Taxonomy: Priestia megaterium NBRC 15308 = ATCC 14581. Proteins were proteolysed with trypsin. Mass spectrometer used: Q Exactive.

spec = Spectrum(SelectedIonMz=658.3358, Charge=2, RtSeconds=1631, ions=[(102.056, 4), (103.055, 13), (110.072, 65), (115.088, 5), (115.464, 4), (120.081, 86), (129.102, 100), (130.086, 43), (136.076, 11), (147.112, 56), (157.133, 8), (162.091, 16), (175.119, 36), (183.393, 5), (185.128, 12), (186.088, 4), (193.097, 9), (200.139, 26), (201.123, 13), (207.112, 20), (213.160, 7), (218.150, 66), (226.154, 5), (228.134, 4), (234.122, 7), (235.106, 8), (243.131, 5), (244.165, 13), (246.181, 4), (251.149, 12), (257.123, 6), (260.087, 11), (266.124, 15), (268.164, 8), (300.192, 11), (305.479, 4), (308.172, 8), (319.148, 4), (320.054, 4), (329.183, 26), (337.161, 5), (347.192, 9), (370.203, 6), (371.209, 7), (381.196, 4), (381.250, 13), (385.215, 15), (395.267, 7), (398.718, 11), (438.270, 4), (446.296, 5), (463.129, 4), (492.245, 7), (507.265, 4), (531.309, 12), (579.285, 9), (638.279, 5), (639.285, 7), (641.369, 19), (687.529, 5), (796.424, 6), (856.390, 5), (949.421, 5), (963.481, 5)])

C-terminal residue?
That is lysine (K).

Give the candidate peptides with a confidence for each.
- FSDGLHQAIEAK, probability 99%

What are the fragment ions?
imm. E at 102.06 | imm. H at 110.07 | imm. F at 120.08 | y1-H2O at 129.10 | y1-NH3 at 130.09 | y1 at 147.11 | internal-AI-CO at 157.13 | internal-AI at 185.13 | y2-H2O at 200.14 | y2-NH3 at 201.12 | a2 at 207.11 | y2 at 218.15 | b2 at 235.11 | internal-IE at 243.13 | internal-LH at 251.15 | internal-SDG at 260.09 | internal-HQ at 266.12 | internal-GLH at 308.17 | y3-H2O at 329.18 | internal-HQA at 337.16 | y3 at 347.19 | y7^2 at 398.72 | y5 at 531.31 | b6-H2O at 639.29 | y6-H2O at 641.37 | y7 at 796.42 | b8 at 856.39

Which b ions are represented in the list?
b2 and b8.

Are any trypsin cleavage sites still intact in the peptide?
None were missed.

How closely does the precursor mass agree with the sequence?
With a calculated m/z of 658.3357, the error comes to +0.2 ppm.